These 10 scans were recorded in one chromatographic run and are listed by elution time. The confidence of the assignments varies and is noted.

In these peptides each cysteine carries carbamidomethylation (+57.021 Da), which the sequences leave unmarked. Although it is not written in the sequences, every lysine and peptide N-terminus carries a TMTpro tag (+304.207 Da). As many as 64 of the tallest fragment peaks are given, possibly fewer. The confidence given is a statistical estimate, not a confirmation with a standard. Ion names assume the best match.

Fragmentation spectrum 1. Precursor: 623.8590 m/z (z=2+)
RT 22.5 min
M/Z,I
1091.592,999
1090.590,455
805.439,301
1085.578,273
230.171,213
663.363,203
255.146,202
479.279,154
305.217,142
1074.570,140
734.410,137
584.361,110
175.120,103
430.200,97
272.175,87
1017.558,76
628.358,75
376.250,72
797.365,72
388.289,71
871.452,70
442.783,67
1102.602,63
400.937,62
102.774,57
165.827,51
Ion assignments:
175.120,y1
255.146,y2-17
272.175,y2
305.217,tag ion
376.250,b1
584.361,y6
663.363,b4
734.410,b5
805.439,b6
871.452,y9
Candidates, best first:
1. ASAEAAVAPR - 0.90
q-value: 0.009
Organism: Mus musculus

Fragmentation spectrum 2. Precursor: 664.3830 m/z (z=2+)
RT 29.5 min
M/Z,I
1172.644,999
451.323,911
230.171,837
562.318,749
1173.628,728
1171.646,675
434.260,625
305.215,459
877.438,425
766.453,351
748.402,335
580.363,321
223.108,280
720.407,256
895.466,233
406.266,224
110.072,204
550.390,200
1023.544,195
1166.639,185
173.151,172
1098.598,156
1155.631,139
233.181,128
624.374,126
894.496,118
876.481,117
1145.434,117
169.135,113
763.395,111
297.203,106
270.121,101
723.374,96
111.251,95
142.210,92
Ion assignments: no ion series assigned
Candidates, best first: no reliable match

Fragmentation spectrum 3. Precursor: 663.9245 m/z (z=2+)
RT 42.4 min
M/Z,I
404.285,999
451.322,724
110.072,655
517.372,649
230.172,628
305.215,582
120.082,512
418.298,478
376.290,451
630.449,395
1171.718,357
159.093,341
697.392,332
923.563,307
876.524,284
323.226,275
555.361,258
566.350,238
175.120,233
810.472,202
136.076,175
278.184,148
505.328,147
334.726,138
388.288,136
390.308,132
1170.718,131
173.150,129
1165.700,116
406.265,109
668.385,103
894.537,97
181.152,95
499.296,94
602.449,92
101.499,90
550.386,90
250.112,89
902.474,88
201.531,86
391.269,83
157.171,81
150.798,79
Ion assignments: no ion series assigned
Candidates, best first: unidentified

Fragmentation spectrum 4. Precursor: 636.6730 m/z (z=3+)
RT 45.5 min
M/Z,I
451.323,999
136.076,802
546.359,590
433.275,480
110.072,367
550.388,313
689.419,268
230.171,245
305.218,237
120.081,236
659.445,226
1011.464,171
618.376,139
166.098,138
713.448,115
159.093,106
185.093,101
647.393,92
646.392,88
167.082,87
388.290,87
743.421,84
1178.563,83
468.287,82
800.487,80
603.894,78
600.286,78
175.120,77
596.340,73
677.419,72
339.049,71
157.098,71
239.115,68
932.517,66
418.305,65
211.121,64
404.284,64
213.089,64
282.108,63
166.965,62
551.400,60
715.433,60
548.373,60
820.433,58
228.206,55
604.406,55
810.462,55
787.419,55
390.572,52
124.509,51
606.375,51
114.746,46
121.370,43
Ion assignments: no ion series assigned
Candidates, best first: none found

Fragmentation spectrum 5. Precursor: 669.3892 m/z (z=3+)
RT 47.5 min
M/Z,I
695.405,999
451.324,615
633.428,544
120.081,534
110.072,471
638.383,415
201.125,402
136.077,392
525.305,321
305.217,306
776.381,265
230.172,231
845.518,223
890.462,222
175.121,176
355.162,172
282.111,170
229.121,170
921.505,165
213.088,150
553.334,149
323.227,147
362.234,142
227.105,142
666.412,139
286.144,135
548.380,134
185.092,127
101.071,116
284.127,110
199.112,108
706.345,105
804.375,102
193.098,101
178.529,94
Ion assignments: no ion series assigned
Candidates, best first: unknown

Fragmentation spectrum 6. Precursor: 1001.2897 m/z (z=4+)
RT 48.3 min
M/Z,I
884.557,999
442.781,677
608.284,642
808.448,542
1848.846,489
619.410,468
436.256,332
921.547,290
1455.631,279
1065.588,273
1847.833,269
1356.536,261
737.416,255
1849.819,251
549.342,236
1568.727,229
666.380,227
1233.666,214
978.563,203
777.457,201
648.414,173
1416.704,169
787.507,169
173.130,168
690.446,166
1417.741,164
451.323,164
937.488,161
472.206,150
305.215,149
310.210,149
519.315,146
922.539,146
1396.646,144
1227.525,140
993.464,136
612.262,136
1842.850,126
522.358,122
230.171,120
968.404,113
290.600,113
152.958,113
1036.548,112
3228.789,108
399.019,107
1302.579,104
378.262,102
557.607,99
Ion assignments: no ion series assigned
Candidates, best first: not identified

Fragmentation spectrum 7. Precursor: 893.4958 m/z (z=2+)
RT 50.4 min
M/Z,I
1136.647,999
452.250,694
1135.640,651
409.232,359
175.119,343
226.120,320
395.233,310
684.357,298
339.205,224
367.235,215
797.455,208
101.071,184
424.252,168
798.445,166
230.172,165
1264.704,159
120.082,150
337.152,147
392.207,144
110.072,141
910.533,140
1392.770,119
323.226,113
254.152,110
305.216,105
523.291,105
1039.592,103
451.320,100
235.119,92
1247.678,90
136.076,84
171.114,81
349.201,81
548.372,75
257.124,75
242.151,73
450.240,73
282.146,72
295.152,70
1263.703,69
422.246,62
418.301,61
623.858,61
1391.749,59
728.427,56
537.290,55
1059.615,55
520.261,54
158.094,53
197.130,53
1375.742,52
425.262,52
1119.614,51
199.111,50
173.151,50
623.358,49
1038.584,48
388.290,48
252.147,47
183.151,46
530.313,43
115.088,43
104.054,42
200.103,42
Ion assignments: no ion series assigned
Candidates, best first: unknown

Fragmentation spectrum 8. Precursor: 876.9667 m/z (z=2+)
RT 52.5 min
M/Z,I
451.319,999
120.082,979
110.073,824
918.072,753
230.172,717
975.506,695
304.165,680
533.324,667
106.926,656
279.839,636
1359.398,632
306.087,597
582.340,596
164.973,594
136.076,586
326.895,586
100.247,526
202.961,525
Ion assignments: no ion series assigned
Candidates, best first: unassigned

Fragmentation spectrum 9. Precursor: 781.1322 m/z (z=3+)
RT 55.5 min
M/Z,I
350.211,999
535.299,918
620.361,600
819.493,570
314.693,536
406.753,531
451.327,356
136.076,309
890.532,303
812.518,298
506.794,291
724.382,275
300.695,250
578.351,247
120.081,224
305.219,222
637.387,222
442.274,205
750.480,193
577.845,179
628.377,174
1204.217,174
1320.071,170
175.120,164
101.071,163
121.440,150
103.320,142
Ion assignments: no ion series assigned
Candidates, best first: no peptide assigned

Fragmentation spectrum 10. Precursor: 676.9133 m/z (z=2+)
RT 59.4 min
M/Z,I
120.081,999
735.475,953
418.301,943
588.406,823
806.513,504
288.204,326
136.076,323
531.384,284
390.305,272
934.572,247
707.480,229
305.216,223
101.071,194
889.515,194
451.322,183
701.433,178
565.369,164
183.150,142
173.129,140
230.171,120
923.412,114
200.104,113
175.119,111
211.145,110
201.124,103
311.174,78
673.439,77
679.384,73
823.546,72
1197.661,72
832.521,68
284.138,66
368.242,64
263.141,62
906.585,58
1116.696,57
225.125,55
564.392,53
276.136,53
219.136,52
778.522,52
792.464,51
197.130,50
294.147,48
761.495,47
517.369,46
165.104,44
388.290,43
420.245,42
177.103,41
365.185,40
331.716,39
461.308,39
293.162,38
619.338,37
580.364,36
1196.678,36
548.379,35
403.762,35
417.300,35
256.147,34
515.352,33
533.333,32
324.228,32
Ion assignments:
101.071,imm(Q)
120.081,imm(F)
200.104,internal AQ
201.124,y2-18
219.136,y2
276.136,internal GFA
305.216,tag ion
390.305,a1
418.301,b1
531.384,b2
588.406,b3
707.480,a4
735.475,b4
778.522,a5
806.513,b5
934.572,b6
Candidates, best first:
1. LIGFAQLSIS - 0.85
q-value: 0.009
Another precursor seems to contribute: IPWFQYPIIYDIR (3+, m/z 676.72): y1 175.119, y2 288.204, b2 515.352, y5 679.384, b3 701.433, y6 792.464, y7 889.515

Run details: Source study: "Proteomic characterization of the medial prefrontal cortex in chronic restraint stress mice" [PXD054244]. In terms of species, the sample is from Mus musculus. Recorded for this sample: material: medial prefrontal cortex. Protein digestion was performed with trypsin. Acquisition was done on Orbitrap Fusion Lumos.